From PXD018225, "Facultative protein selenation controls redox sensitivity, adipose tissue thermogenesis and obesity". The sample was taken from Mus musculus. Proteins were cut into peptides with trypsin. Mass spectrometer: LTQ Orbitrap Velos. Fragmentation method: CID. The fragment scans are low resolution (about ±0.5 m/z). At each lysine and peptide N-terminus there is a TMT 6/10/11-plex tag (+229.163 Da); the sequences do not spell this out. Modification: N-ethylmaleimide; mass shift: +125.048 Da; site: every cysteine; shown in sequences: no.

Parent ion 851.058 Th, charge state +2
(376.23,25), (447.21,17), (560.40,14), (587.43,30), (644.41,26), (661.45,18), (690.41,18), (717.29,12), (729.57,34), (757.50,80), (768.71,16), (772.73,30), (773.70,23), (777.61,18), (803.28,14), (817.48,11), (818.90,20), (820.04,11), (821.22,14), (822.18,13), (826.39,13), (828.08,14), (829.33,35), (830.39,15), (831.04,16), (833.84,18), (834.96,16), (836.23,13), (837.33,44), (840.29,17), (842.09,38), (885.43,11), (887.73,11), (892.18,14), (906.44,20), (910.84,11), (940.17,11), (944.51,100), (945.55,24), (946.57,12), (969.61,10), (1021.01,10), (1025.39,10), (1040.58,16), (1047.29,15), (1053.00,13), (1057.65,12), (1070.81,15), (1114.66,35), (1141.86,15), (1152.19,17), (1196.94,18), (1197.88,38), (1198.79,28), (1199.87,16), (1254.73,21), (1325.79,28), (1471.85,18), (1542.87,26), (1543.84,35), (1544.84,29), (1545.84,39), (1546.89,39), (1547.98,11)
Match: KGLPWTLAK - 0.99
Modifications: only the fixed ones
Chemical formula: C73[13C]12H140N15[15N]3O17
Calculated monoisotopic mass: 1700.0957 Da
Share of listed intensity explained: 37%
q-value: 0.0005
Protein: Oxaloacetate tautomerase FAHD1, mitochondrial (Fahd1, Q8R0F8)
Protein's organism: Mus musculus
Precursor neutral mass: 1700.101 Da
Order taken from the database: P4-W5
Labelled peaks:
(376.23,25) <y1>, (447.21,17) <y2>, (560.40,14) <y3>, (587.43,30) <b1>, (644.41,26) <b2>, (661.45,18) <y4>, (690.41,18) <none>, (717.29,12) <none>, (729.57,34) <a3>, (757.50,80) <b3>, (768.71,16) <none>, (772.73,30) <none>, (773.70,23) <none>, (777.61,18) <none>, (803.28,14) <none>, (817.48,11) <none>, (818.90,20) <none>, (820.04,11) <none>, (821.22,14) <none>, (822.18,13) <none>, (826.39,13) <none>, (828.08,14) <none>, (829.33,35) <none>, (830.39,15) <none>, (831.04,16) <none>, (833.84,18) <none>, (834.96,16) <none>, (836.23,13) <none>, (837.33,44) <none>, (840.29,17) <none>, (842.09,38) <parent-18^2>, (885.43,11) <none>, (887.73,11) <none>, (892.18,14) <none>, (906.44,20) <none>, (910.84,11) <none>, (940.17,11) <none>, (944.51,100) <y6>, (945.55,24) <y6+i>, (946.57,12) <none>, (969.61,10) <none>, (1021.01,10) <none>, (1025.39,10) <none>, (1040.58,16) <b5>, (1047.29,15) <none>, (1053.00,13) <none>, (1057.65,12) <y7>, (1070.81,15) <none>, (1114.66,35) <y8>, (1141.86,15) <none>, (1152.19,17) <none>, (1196.94,18) <none>, (1197.88,38) <none>, (1198.79,28) <none>, (1199.87,16) <none>, (1254.73,21) <b7>, (1325.79,28) <b8>, (1471.85,18) <none>, (1542.87,26) <none>, (1543.84,35) <none>, (1544.84,29) <none>, (1545.84,39) <none>, (1546.89,39) <none>, (1547.98,11) <none>